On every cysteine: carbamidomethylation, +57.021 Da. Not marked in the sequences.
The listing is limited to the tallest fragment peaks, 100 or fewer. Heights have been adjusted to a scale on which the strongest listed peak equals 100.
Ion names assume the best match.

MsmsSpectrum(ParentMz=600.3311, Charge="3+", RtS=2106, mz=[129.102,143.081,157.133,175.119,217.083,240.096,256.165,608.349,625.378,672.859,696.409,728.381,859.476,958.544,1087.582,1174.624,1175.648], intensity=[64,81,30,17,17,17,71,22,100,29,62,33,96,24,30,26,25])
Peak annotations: {"175.119": "y1", "696.409": "y6", "859.476": "y7", "958.544": "y8", "1087.582": "y9", "672.859": "y12++", "143.081": "b2", "256.165": "b3", "625.378": "b7", "1174.624": "b12", "728.381": "y13-NH3++", "608.349": "b7-NH3", "217.083": "internal-SE"}
Peptide matches:
1. AALAQGLSEVYAPKQPR	99%
PTMs: none
Elemental formula: C80H131N23O24
Calculated mass: 1797.9737 Da
Explained intensity: 82%
Bonds covered: 10 of 16
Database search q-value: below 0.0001
From protein: CpxP-related protein (CCNA_02835, A0A0H3CD80)
Residues: 189-205
Organism: Caulobacter vibrioides

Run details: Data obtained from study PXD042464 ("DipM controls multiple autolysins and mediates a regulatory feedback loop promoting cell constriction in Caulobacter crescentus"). Species: Caulobacter vibrioides. Experimental condition: strain: NA1000 derivative; material: cells; extract: anti-FLAG co-immunoprecipitation after formaldehyde crosslinking. Digest: trypsin. The peptide ions were fragmented by HCD; the mass spectrometer was Q Exactive Plus.